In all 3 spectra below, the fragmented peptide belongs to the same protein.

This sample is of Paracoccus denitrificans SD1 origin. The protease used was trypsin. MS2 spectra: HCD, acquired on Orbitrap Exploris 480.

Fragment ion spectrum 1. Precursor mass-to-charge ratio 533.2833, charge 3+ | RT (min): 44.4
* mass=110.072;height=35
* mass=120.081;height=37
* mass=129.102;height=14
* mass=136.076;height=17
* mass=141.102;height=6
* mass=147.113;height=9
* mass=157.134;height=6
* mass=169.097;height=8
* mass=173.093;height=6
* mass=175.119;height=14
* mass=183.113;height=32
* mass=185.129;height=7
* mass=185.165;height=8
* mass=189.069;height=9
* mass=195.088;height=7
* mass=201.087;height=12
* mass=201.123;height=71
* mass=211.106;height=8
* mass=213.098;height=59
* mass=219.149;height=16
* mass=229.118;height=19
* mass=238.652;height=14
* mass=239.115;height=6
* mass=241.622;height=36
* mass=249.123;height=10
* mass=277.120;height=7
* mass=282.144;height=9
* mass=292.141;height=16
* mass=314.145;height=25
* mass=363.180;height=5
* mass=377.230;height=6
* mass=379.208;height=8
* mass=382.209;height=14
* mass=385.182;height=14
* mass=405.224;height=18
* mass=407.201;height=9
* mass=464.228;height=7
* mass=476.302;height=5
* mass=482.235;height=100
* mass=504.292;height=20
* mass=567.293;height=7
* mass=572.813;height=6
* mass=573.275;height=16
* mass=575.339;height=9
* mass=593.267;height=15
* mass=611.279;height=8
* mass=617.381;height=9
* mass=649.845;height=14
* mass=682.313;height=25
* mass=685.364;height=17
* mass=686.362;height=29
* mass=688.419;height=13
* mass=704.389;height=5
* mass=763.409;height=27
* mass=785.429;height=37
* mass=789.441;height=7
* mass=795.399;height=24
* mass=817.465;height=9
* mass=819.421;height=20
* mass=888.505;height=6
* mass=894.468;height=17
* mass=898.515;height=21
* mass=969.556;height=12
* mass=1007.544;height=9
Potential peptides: {"EVAPGHLVLAEPATHG": "confident, 99%"}
Annotation:
y2+: 213.098
y3+: 314.145
y4+: 385.182
y5+: 482.235
y5++: 241.622
y6+: 611.279
y7+: 682.313
y8+: 795.399
y9+: 894.468
y10+: 1007.544
y11++: 572.813
y13++: 649.845
y14++: 685.364
b2+: 229.118
y2-H2O+: 195.088
y5-H2O+: 464.228
y6-H2O+: 593.267
b2-H2O+: 211.106
b3-H2O+: 282.144
b6-H2O+: 573.275
b7-H2O+: 686.362
b8-H2O+: 785.429
b9-H2O+: 898.515
b10-H2O+: 969.556
a2+: 201.123
internal AP-CO: 141.102
internal LA-CO: 157.134
internal AP: 169.097
internal AT: 173.093
internal LA: 185.129
internal AE: 201.087
internal TH: 239.115
internal PGH: 292.141
internal APGH: 363.180
internal PGHL: 405.224
internal PATH: 407.201
internal PGHLV: 504.292
imm H: 110.072

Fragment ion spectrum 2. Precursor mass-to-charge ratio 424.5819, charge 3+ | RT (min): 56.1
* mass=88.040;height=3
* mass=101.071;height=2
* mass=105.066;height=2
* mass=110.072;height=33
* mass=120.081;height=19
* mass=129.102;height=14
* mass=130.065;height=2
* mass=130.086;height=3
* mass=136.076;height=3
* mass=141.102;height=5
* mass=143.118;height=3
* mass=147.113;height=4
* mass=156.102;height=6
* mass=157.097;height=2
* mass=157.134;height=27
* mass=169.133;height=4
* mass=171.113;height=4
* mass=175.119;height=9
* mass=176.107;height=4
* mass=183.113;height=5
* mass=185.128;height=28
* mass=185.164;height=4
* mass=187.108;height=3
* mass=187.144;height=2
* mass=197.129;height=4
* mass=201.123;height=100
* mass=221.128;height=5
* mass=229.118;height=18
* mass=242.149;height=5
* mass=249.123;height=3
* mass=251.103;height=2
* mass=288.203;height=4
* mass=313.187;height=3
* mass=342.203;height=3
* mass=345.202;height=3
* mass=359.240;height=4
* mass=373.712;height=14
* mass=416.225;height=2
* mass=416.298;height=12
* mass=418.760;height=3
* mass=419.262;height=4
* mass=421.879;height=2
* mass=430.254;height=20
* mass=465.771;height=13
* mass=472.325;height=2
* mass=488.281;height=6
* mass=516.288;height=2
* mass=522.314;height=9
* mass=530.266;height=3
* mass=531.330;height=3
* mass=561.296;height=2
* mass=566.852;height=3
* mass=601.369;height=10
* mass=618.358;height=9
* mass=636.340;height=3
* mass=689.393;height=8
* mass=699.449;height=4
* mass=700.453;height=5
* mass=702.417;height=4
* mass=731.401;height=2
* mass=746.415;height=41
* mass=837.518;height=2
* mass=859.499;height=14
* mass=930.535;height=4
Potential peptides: {"DILALGASDLRK": "confident, 99%"}
Annotation:
y1+: 147.113
y3+: 416.298
y4+: 531.330
y5+: 618.358
y6+: 689.393
y6++: 345.202
y7+: 746.415
y7++: 373.712
y8+: 859.499
y8++: 430.254
y9+: 930.535
y9++: 465.771
y10++: 522.314
b2+: 229.118
b3+: 342.203
y1-H2O+: 129.102
y1-NH3+: 130.086
a1+: 88.040
a2+: 201.123
internal LG-CO: 143.118
internal LA-CO: 157.134
internal LG: 171.113
internal LA: 185.128
internal ALG: 242.149
internal ALGA: 313.187
Likely also present: FTLEALR (2+), giving y1+ 175.119, b2+ 249.123, y2+ 288.203, y3+ 359.240, y4+ 488.281, y5+ 601.369, y6+ 702.417

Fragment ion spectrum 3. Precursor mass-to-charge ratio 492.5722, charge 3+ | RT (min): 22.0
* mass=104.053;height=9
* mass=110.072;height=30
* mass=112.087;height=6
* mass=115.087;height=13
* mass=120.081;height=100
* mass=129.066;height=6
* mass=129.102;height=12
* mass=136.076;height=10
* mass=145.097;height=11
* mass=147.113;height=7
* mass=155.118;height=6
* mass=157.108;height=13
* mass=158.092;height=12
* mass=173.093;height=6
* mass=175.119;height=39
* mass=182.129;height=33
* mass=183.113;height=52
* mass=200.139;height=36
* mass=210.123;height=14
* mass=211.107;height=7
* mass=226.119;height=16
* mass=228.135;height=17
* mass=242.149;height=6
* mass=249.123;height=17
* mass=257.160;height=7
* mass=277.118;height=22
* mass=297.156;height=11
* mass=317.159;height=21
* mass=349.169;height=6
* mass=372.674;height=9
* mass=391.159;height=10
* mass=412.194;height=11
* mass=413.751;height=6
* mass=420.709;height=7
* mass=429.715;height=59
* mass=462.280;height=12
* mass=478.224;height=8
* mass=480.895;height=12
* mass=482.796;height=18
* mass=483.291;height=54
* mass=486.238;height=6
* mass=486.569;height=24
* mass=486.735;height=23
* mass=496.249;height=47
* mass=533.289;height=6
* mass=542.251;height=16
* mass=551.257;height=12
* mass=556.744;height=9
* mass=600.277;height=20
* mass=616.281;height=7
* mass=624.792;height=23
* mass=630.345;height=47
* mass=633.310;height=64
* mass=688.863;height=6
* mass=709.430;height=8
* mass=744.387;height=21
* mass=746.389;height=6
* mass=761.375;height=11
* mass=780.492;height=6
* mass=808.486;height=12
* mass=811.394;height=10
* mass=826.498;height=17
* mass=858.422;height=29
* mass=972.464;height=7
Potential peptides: {"QVFENPQHGYTR": "confident, 99%"}
Annotation:
y1+: 175.119
y4+: 496.249
y5+: 633.310
y5++: 317.159
y6+: 761.375
y7+: 858.422
y7++: 429.715
y8+: 972.464
y8++: 486.735
y9++: 551.257
y10++: 624.792
b2+: 228.135
y1-H2O+: 157.108
y1-NH3+: 158.092
y5-NH3+: 616.281
y6-NH3++: 372.674
y7-H2O++: 420.709
y8-NH3++: 478.224
y9-H2O++: 542.251
b2-H2O+: 210.123
b2-NH3+: 211.107
b4-H2O+: 486.238
b5-H2O+: 600.277
a2+: 200.139
p-H2O+++: 486.569
internal PQ: 226.119
internal FE-CO: 249.123
internal FE: 277.118
internal FEN: 391.159
imm H: 110.072
imm R-NH3: 112.087
imm F: 120.081
imm Y: 136.076

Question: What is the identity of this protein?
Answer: Glutathione import ATP-binding protein GsiA (Pden_0609, A1AZM7).

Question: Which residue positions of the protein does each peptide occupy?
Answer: DILALGASDLRK (377-388), QVFENPQHGYTR (540-551), EVAPGHLVLAEPATHG (594-609).

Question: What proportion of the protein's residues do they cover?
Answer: Coverage by residue: 40 of 609 (7%).